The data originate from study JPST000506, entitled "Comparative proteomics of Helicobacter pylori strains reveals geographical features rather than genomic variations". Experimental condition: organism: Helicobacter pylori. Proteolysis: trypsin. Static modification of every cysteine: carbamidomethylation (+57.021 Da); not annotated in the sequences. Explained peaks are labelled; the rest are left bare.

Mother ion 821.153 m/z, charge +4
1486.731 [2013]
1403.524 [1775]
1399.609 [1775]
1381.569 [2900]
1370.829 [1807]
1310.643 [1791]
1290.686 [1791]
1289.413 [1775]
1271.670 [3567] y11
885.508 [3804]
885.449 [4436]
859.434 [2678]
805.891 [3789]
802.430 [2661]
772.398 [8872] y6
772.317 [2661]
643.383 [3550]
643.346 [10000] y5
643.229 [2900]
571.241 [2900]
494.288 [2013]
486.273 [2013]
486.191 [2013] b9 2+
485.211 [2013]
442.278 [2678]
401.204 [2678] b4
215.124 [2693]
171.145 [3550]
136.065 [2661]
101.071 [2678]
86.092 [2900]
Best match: VVSDDCGTHKGIEITDIAVGSELIEPLEER, probability 60%
Neutral mass: 3280.583 Da